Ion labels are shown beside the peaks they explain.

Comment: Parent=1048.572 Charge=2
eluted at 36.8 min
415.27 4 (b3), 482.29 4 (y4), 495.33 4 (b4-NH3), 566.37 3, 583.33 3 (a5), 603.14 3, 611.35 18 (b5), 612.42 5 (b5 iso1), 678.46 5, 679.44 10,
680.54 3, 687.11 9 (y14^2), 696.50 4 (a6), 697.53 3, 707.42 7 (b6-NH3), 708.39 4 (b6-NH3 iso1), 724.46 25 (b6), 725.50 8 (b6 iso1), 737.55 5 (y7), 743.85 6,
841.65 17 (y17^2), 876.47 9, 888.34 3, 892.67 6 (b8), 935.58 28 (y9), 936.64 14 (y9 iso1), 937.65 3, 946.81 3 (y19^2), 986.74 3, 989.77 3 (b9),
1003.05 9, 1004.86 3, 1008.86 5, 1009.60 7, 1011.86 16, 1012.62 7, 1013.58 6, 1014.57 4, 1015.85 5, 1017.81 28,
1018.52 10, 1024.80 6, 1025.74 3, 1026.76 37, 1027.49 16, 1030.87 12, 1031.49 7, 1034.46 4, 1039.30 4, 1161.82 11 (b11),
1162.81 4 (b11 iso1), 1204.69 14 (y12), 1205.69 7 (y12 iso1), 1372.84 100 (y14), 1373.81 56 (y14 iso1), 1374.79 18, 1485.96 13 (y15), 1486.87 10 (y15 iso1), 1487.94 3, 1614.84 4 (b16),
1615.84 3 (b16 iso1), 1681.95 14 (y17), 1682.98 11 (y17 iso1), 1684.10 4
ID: [Carbamidomethyl]-FPLPVIPAPGDPTPSAPPLR
Match confidence: toss-up, 40%
Observed mass: 2095.129 Da

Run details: Derived from Mycobacterium tuberculosis variant bovis BCG. Sample details: strain: BCG; material: membrane vesicles; extract: SDS-PAGE in-gel tryptic digest. Proteins were proteolysed with trypsin. Which instrument? LTQ Orbitrap Velos Pro. Fragment tolerance: 0.5 m/z.